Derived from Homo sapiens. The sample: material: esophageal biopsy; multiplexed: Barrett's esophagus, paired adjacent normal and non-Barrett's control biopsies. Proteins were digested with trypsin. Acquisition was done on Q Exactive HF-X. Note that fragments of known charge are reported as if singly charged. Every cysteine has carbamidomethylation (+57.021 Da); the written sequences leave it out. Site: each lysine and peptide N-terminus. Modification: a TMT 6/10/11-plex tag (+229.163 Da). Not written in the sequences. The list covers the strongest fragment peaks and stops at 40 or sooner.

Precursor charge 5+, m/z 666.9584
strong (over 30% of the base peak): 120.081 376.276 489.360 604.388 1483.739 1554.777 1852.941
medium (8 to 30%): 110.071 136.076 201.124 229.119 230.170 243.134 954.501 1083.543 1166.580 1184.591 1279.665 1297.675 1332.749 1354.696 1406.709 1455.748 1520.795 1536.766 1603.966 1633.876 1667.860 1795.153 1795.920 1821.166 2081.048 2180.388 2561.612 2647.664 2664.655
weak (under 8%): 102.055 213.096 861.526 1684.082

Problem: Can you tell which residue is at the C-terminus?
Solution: The residue is lysine (K).

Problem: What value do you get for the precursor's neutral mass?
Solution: 3329.756 Da, the result of (m/z minus 1.00728) times 5.

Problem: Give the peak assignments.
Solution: 1554.777 -> b12, 376.276 -> y1, 1483.739 -> b11, 120.081 -> F immonium, 604.388 -> y3, 489.360 -> y2, 1852.941 -> b15, 1354.696 -> b10, 110.071 -> H immonium, 1166.580 -> b8-H2O, 1667.860 -> b13, 1184.591 -> b8, 230.170 -> whole tag, 1083.543 -> b7, 1297.675 -> b9, 1279.665 -> b9-H2O, 1455.748 -> a11, 136.076 -> Y immonium, 1795.920 -> b14, 954.501 -> b6, 229.119 -> internal VE, 2081.048 -> b17, 201.124 -> internal IS, 1536.766 -> b12-H2O, 243.134 -> internal EL, 102.055 -> E immonium, 861.526 -> y6

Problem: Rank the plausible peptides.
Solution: SISHYHETLGEALQGVELEFSGLDIK (prob. 99%)